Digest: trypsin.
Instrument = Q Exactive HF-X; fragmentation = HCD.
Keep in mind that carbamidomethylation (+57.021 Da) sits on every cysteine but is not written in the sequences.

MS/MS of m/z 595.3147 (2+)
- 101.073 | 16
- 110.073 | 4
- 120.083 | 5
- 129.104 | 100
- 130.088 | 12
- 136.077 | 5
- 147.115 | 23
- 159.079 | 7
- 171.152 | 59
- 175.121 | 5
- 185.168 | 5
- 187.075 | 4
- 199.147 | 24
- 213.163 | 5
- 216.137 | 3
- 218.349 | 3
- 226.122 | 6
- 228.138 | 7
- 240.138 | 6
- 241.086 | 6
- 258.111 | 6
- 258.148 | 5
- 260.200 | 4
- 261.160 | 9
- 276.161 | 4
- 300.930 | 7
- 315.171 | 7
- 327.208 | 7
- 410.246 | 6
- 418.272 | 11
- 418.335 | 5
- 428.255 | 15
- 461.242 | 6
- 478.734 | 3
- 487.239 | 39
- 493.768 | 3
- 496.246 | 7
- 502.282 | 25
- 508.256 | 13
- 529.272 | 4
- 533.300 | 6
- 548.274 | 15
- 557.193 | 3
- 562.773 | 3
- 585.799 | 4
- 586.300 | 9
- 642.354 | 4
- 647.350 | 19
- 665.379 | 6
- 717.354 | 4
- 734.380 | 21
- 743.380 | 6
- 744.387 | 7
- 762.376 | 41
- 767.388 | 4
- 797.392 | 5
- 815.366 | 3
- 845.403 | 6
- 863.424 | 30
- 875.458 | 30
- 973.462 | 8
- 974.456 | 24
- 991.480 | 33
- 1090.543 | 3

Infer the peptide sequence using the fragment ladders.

The precursor m/z of 595.3147 at charge 2+ translates to a neutral mass of 1188.615 Da.

y series, C-terminal end first, starting from the mass of water plus a proton (19.018):
y1 147.115: +128.097 = K
y2 260.200: +113.085 = L/I
y4 418.272: +158.072 = tentatively A + S, or G + T, order unknown
y5 533.300: +115.028 = D
y6 647.350: +114.050 = N
y7 734.380: +87.030 = S
y8 863.424: +129.044 = E
y9 991.480: +128.056 = Q
y10 1090.543: +99.063 = V
MH+ - last y ion: 99.08 = V

Stepping through the b ions from the N-terminus, beginning from a proton (1.007):
b2 199.147: +198.140 = a mass that would fit V + V
b3 327.208: +128.061 = Q

From these steps alone: VVQESND<gap 158.072>LK. Read L as L or I.

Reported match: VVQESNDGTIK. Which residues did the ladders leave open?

Gap 158.072 -> GT (158.069)
The peptide's calculated mass is 1188.599 Da.

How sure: 99%
Fragment matches: y1 +K = 147.12, y2 +I = 260.20, y4 +GT = 418.27, y5 +D = 533.30, y6 +N = 647.35, y7 +S = 734.38, y8 +E = 863.42, y9 +Q = 991.48, y9++ = 496.25, y10 +V = 1090.54, b2 +VV = 199.15, b3 +Q = 327.21, y1-H2O = 129.10, y1-NH3 = 130.09, y5-H2O++ = 258.15, y6-H2O++ = 315.17, y7-NH3 = 717.35, y8-H2O = 845.40, y9-H2O = 973.46, y9-NH3 = 974.46, y9-H2O++ = 487.24, a2 = 171.15, internal GT = 159.08, internal VQ = 228.14, internal QE = 258.11, Imm-Q = 101.07